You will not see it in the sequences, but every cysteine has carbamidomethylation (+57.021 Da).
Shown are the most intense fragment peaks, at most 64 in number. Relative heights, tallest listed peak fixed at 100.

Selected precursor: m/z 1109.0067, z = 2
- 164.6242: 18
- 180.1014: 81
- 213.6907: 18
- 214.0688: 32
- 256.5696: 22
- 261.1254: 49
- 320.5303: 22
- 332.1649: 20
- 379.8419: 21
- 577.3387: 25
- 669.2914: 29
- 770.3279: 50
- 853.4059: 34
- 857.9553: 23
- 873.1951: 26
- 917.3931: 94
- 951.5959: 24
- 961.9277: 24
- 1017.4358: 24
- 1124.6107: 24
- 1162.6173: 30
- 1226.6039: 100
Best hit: IM[Oxidation]AEGQETDPIVFTSNSSM[Oxidation]K, good, 90%
Modified residues: oxidation on M2 and oxidation on M19
Molecular formula: C92H149N23O36S2
Monoisotopic mass: 2215.9977 Da
Precursor mass error: +0.5 ppm
Bonds covered: 6 of 19
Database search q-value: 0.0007
Protein's organism: Flavobacterium johnsoniae
Measured neutral mass: 2215.999 Da
Peak identities: y6 = 669.2914, y7 = 770.3279, y8 = 917.3931, y11 = 1226.6039, b2 = 261.1254, b3 = 332.1649, y8-CH4SO = 853.4059

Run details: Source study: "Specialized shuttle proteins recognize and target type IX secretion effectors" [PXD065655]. Source organism: Flavobacterium johnsoniae. Sample details: strain: CJ1827 (streptomycin-resistant derivative of ATCC 17061); material: cell lysate; medium: Casitone Yeast Extract (CYE); extract: anti-GFP co-immunoprecipitation after DSSO cross-linking. Digestion: trypsin. Spectrometer: Q Exactive Plus. Note that fragments of known charge are reported as if singly charged.